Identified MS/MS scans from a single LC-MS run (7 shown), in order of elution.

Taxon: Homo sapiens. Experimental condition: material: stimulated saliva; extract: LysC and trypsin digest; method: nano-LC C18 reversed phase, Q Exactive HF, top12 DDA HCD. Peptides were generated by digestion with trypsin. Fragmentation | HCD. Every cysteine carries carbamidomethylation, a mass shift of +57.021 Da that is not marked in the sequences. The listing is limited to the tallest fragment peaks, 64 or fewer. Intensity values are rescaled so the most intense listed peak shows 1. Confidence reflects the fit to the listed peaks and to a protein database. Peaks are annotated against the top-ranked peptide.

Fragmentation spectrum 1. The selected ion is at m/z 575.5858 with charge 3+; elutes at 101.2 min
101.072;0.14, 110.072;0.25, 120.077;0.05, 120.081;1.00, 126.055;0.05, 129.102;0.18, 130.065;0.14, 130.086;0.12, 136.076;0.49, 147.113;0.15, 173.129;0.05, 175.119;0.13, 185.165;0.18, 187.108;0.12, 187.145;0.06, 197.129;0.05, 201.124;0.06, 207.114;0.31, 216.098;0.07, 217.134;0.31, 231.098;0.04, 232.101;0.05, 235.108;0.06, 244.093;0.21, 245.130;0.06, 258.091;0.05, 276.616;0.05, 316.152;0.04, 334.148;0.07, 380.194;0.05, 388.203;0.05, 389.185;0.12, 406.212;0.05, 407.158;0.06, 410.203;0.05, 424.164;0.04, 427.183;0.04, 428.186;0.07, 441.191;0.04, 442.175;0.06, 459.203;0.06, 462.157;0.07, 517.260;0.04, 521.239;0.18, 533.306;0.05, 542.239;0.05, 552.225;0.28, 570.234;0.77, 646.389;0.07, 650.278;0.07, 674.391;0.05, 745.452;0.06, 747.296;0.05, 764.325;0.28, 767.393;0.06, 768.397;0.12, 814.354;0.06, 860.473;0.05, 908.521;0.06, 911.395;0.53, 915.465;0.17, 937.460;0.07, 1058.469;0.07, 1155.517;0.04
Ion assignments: 120.08 = immonium F | 570.23 = b(5) | 911.40 = y(7) | 217.13 = int. PF-CO | 764.33 = y(6) | 552.23 = b(5)-H2O | 244.09 = int. NE | 521.24 = y(4) | 129.10 = y(1)-H2O | 147.11 = y(1) | 101.07 = immonium Q | 389.19 = y(3)-NH3 | 130.09 = y(1)-NH3 | 216.10 = int. SQ | 650.28 = y(5) | 1058.47 = y(8) | 245.13 = int. PF | 814.35 = b(7) | 442.18 = b(4) | 542.24 = a(5) | 410.20 = int. PPSQ | 388.20 = y(3)-H2O | 406.21 = y(3) | 258.09 = b(2) | 747.30 = y(6)-NH3 | 424.16 = b(4)-H2O | 1155.52 = y(9)
Putative peptide: CPPSQPFFNEDQMK
Estimated probability: 99%
Competing matches: none found
Formula: C75H109N19O24S2
Mass error: +1.2 ppm
Cleavages seen: 10 of 13

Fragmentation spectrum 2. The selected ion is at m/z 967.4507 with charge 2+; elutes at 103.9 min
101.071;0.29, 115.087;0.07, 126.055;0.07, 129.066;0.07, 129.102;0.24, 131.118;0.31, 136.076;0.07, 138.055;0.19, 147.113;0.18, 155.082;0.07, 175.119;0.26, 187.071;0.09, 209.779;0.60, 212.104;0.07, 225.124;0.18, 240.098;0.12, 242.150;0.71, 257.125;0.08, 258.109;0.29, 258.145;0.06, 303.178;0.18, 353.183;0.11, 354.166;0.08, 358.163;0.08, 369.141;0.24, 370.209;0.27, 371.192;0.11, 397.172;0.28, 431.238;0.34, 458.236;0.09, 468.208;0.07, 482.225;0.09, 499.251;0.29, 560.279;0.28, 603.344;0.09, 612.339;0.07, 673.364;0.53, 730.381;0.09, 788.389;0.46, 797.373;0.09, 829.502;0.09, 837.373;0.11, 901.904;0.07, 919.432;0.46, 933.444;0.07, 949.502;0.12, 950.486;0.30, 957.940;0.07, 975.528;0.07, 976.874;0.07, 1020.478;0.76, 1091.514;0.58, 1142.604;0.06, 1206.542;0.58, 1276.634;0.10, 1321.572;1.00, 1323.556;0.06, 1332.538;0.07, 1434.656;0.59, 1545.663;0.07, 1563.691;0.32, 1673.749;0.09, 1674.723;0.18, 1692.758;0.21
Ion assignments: 1321.57 = y(11) | 1020.48 = y(8) | 242.15 = b(2) | 1434.66 = y(12) | 1206.54 = y(10) | 1091.51 = y(9) | 673.36 = y(5) | 919.43 = y(7) | 788.39 = y(6) | 431.24 = y(3) | 1563.69 = y(13) | 101.07 = immonium Q | 258.11 = int. QE | 499.25 = b(4) | 560.28 = y(4) | 370.21 = b(3) | 175.12 = y(1) | 225.12 = b(2)-NH3 | 303.18 = y(2) | 1674.72 = y(14)-NH3 | 240.10 = int. QE-H2O | 837.37 = y(14)-H2O++ | 371.19 = int. QEL | 353.18 = b(3)-NH3 | 482.23 = b(4)-NH3 | 187.07 = int. DA | 1673.75 = y(14)-H2O | 257.13 = int. QQ | 358.16 = int. ELD | 901.90 = y(15)-NH3++ | 957.94 = parent-H2O++ | 612.34 = b(5)
Putative peptide: LQQELDDATMDLEQQR isolated at M+1
Estimated probability: 90%
Competing matches: none found
Formula: C78H129N23O32S
Cleavages seen: 14 of 15

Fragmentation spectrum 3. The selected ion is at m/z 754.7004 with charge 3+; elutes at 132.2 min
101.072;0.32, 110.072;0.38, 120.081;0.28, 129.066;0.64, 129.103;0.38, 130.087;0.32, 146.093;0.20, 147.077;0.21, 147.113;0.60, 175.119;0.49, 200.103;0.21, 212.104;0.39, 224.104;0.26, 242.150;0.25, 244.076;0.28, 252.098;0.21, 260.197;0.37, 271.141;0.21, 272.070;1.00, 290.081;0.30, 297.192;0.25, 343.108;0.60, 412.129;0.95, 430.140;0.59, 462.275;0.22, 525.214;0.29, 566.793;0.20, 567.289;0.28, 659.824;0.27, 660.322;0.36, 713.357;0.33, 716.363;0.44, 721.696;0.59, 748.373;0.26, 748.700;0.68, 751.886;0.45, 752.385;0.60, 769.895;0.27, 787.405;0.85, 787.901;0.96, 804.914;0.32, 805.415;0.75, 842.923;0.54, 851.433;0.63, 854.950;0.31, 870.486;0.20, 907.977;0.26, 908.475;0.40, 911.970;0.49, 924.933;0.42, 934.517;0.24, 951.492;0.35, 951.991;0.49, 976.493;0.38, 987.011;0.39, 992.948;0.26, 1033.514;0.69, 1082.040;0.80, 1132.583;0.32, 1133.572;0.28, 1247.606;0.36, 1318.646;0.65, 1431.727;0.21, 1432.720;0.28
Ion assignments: 272.07 = b(2)-H2O | 787.90 = y(15)++ iso1 | 787.41 = y(15)++ | 748.70 = parent-H2O+++ | 1318.65 = y(12) | 851.43 = y(16)++ | 343.11 = b(3)-H2O | 147.11 = y(1) | 752.39 = y(14)++ iso1 | 430.14 = b(4)-H2O | 842.92 = y(16)-NH3++ | 951.99 = y(18)++ iso1 | 751.89 = y(14)++ | 716.36 = y(13)++ | 908.48 = y(17)++ iso1 | 987.01 = y(19)++ | 129.10 = y(1)-H2O | 260.20 = y(2) | 1247.61 = y(11) | 660.32 = y(12)++ iso1 | 951.49 = y(18)++ | 130.09 = y(1)-NH3 | 1132.58 = y(10) | 101.07 = immonium Q | 290.08 = b(2) | 1432.72 = y(13) iso1 | 659.82 = y(12)++ | 992.95 = b(19)-H2O++ | 907.98 = y(17)++ | 242.15 = int. LQ | 462.28 = y(4) | 271.14 = int. QAA | 200.10 = int. QA | 1431.73 = y(13) | 566.79 = y(10)++
Putative peptide: Q(deam)CASLQAAIADAEQRGEMALK
Estimated probability: 99%
Competing matches: none found
Formula: C92H156N28O34S2
Mass error: +0.6 ppm
Cleavages seen: 13 of 20

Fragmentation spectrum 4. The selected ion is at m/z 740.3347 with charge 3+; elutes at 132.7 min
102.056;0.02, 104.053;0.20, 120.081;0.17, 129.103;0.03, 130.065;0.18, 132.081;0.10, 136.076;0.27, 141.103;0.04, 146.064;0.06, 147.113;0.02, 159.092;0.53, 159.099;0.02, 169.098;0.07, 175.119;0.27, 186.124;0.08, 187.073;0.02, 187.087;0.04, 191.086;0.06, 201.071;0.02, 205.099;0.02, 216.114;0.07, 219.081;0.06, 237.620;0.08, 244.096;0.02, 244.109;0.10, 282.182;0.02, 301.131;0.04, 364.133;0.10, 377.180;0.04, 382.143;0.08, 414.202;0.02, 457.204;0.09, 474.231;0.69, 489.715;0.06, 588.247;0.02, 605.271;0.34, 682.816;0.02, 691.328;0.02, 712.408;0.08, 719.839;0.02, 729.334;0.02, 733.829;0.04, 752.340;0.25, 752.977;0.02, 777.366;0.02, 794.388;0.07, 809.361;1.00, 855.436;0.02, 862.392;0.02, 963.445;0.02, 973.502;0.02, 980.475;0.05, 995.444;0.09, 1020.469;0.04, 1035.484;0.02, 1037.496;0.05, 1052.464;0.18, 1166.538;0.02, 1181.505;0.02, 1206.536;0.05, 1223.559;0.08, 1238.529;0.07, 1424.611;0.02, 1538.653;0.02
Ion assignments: 809.36 = y(7) | 474.23 = y(4) | 159.09 = immonium W | 605.27 = y(5) | 136.08 = immonium Y | 175.12 = y(1) | 752.34 = y(6) | 104.05 = immonium M | 1052.46 = y(9) | 120.08 = immonium F | 244.11 = int. WG | 995.44 = y(8) | 457.20 = y(4)-NH3 | 237.62 = y(4)++ | 1238.53 = y(11) | 216.11 = int. WG-CO | 489.72 = y(8)-NH3++ | 1206.54 = b(10)-H2O | 301.13 = int. NW | 1020.47 = b(8)-H2O | 377.18 = y(3) | 1424.61 = y(12) | 963.45 = b(7)-H2O | 1538.65 = y(13) | 777.37 = b(6)-H2O | 187.07 = int. GE | 588.25 = y(5)-NH3 | 1181.51 = y(10) | 102.06 = immonium E | 205.10 = int. GF
Putative peptide: (ac)-M(ox)SYLKNWGEGWGFMPSDR
Estimated probability: 90%
Competing matches: none found
Formula: C100H139N25O29S2
Mass error: +9.5 ppm
Cleavages seen: 12 of 17

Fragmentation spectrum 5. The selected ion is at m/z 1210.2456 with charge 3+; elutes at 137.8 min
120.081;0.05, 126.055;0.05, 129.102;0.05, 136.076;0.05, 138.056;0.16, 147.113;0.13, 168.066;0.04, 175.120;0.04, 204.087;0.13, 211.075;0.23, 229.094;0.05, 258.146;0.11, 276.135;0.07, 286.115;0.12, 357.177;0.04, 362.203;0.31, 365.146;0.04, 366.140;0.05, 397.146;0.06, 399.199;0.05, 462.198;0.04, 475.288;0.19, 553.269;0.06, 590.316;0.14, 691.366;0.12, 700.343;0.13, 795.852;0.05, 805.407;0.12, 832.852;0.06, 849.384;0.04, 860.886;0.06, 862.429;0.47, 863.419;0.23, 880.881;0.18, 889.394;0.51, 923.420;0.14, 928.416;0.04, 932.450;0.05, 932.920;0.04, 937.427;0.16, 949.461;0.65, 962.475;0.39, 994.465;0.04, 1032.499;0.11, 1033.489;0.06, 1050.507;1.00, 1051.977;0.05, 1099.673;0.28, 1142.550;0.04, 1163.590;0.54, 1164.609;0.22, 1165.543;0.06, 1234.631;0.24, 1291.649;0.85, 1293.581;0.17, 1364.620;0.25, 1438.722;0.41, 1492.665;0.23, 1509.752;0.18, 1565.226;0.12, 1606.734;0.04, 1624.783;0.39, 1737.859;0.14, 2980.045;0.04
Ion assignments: 1050.51 = y(10) | 1291.65 = y(13) | 949.46 = y(9) | 1163.59 = y(11) | 889.39 = b(17)++ | 862.43 = y(8) | 1438.72 = y(14) | 1624.78 = y(16) | 962.48 = b(9) | 362.20 = y(3) | 1364.62 = b(13) | 1234.63 = y(12) | 1492.67 = b(14) | 475.29 = y(4) | 1509.75 = y(15) | 880.88 = b(17)-NH3++ | 1293.58 = b(12) | 937.43 = b(18)-NH3++ | 1737.86 = y(17) | 590.32 = y(5) | 700.34 = b(7) | 147.11 = y(1) | 286.12 = int. NNG | 805.41 = y(7) | 691.37 = y(6) | 258.15 = y(2)-NH3 | 1032.50 = y(10)-H2O | 276.14 = int. AFG | 553.27 = b(6) | 860.89 = b(16)++ | 1033.49 = y(10)-NH3 | 136.08 = immonium Y | 399.20 = int. NNGL | 120.08 = immonium F | 229.09 = int. NN | 129.10 = y(1)-H2O | 1606.73 = b(15)
Putative peptide: ITGGSHFYVSDEAQNNGLIDAFGALTSGNTDLSQK isolated at M+1
Estimated probability: 85%
Competing matches: none found
Formula: C156H239N43O57
Cleavages seen: 25 of 34

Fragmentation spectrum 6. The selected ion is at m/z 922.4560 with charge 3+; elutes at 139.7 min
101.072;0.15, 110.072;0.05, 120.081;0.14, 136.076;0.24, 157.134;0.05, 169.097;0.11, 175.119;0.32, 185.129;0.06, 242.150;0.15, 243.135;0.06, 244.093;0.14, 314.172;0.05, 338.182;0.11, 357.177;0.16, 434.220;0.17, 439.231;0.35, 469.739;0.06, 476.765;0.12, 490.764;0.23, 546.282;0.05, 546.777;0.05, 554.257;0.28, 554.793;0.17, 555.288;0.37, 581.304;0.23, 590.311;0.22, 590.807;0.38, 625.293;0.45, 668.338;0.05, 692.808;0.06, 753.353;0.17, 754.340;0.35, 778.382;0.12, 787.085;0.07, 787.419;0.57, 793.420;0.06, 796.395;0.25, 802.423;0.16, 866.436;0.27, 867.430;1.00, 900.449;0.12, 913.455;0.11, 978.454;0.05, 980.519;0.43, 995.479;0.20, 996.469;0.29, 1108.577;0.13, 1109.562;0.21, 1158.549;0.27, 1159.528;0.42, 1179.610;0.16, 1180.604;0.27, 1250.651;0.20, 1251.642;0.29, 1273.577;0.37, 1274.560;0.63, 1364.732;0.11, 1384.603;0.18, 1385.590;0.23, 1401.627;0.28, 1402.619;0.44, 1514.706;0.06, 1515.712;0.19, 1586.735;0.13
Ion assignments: 867.43 = b(9) | 625.29 = y(5) | 1402.62 = y(11) | 980.52 = b(10) | 1273.58 = y(10) | 439.23 = y(3) | 175.12 = y(1) | 554.26 = y(4) | 866.44 = y(7) | 1158.55 = y(9) | 796.40 = b(8) | 136.08 = immonium Y | 490.76 = b(10)++ | 581.30 = b(6) | 1385.59 = y(11)-NH3 | 590.31 = b(12)++ | 1250.65 = b(13) | 995.48 = y(8) | 1515.71 = y(12) | 1384.60 = y(11)-H2O | 554.79 = b(11)++ | 434.22 = b(9)++ | 753.35 = y(6) | 1179.61 = b(12) | 101.07 = immonium Q | 242.15 = int. LQ | 1586.74 = y(13) | 1108.58 = b(11) | 778.38 = b(8)-H2O | 338.18 = y(2) | 692.81 = y(11)-H2O++ | 243.14 = int. LQ(deam) | 185.13 = int. AL | 546.28 = b(11)-NH3++ | 314.17 = int. ALQ(deam) | 668.34 = b(7) | 157.13 = int. AL-CO | 978.45 = y(8)-NH3 | 110.07 = immonium H
Putative peptide: ATASHLSQALQAALQ(deam)DYELQADTYR
Estimated probability: 90%
Competing matches: ATASHLSQALQAALQDYELQADTYR isolated at M+1, probability 5%
Formula: C119H185N33O43
Mass error: +5.7 ppm
Cleavages seen: 19 of 24

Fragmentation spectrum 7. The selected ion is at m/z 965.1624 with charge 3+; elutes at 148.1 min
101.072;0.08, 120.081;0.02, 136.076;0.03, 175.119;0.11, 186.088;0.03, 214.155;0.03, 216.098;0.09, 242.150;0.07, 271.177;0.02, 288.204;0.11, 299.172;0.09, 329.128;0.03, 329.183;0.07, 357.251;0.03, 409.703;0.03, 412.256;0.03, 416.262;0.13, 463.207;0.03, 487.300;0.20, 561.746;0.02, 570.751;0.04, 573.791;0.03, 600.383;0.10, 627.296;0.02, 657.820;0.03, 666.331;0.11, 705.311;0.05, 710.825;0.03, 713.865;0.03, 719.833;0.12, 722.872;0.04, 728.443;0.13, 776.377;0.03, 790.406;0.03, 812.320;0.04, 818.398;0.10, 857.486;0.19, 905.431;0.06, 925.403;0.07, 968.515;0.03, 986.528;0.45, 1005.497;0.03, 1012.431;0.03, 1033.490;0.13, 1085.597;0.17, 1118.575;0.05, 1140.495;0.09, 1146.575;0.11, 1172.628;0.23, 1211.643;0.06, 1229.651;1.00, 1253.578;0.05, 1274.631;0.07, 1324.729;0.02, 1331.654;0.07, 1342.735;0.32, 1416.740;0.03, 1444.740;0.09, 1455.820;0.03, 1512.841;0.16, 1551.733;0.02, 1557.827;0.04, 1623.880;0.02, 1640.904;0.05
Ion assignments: 1229.65 = y(11) | 986.53 = y(8) | 1342.74 = y(12) | 1172.63 = y(10) | 487.30 = y(4) | 857.49 = y(7) | 1085.60 = y(9) | 1512.84 = y(14) | 728.44 = y(6) | 416.26 = y(3) | 719.83 = b(12)++ | 288.20 = y(2) | 175.12 = y(1) | 600.38 = y(5) | 299.17 = int. IQG | 1140.50 = b(9) | 216.10 = int. SQ | 101.07 = immonium Q | 242.15 = int. QL | 925.40 = b(7) | 329.18 = int. QLS | 1211.64 = y(11)-H2O | 1253.58 = b(10) | 1640.90 = y(15) | 812.32 = b(6) | 570.75 = b(9)++ | 186.09 = int. QG | 1455.82 = y(13) | 136.08 = immonium Y | 776.38 = b(13)++ | 710.83 = b(12)-H2O++ | 968.52 = y(8)-H2O | 1012.43 = b(8) | 412.26 = int. IQGL | 463.21 = b(7)++ | 214.16 = int. QL-CO | 1324.73 = y(12)-H2O | 561.75 = b(9)-H2O++ | 1623.88 = y(15)-NH3 | 271.18 = y(2)-NH3 | 627.30 = b(10)++ | 1551.73 = b(13)
Putative peptide: GRYCM(ox)QLSQIQGLIGSVEEQLAQLR
Estimated probability: 99%
Competing matches: none found
Formula: C122H205N37O40S2
Mass error: +2.3 ppm
Cleavages seen: 19 of 24